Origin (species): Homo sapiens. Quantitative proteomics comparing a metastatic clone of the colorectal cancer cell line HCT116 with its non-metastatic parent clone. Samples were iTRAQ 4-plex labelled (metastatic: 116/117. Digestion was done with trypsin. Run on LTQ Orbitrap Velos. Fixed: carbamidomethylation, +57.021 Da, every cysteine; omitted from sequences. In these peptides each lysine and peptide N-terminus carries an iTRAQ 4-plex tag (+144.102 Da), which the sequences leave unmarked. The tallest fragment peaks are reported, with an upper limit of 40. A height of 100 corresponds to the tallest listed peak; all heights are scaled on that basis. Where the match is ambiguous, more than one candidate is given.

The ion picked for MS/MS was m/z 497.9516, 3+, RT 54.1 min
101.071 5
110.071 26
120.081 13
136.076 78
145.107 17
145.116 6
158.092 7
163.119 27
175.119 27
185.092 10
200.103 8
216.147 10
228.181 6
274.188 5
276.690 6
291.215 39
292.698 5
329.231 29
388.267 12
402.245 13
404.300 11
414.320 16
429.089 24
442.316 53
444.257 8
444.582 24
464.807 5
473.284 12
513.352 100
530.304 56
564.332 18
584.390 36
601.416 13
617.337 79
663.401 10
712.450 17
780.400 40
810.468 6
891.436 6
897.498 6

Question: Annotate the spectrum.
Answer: y(1) 175.119, y(2) 274.188, y(3) 402.245, y(4) 473.284, y(5) 530.304, y(6) 617.337, y(7) 780.400, b(1) 216.147, b(2) 329.231, b(3) 442.316, b(4) 513.352, b(5) 584.390, b(6) 712.450, y(1)-NH3 158.092, y(8)-NH3 891.436, a(3) 414.320, internal AQ 200.103, imm(Q) 101.071, imm(Y) 136.076, whole tag 145.107

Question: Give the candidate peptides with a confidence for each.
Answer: ALIAAQYSGAQVR - very high, 99%

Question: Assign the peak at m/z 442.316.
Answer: That peak, m/z 442.316, is b(3): the first 3 residues (ALI), charge 1+.

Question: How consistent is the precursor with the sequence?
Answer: Calculated m/z 497.9515 implies an error of +0.2 ppm.